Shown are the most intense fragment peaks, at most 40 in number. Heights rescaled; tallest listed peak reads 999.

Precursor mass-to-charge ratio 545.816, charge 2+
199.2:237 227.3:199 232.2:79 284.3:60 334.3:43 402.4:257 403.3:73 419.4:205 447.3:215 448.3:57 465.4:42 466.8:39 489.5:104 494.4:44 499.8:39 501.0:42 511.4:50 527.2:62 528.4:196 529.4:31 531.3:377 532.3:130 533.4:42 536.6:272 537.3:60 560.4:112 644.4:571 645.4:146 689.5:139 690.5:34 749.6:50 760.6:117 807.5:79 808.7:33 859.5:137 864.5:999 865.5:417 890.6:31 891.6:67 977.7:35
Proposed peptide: LLGYIEGIGR
Match confidence: 0.99
Mods: none | Precursor neutral mass: 1089.617 Da | Order not fixed by the main ion series: G7-I8, G9-R10
Fragment matches: y8 = 864.5, y6 = 644.4, y8 M+1 = 865.5, y5 = 531.3, parent-18^2 = 536.6, y4 = 402.4, a2 = 199.2, b4 = 447.3, a4 = 419.4, b2 = 227.3, y6 M+1 = 645.4, b6 = 689.5, b8 = 859.5, y5 M+1 = 532.3, b5 = 560.4, y9^2 = 489.5, y2 = 232.2, y7 = 807.5, y4 M+1 = 403.3, b3 = 284.3, b4 M+1 = 448.3, y9 = 977.7, b6 M+1 = 690.5, y7 M+1 = 808.7

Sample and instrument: The study's record names Bathymodiolus thermophilus and Bathymodiolus azoricus. Sample details: material: gill tissue. The peptides result from digestion with trypsin. Fragment masses are of low resolution, good to about 0.5 m/z.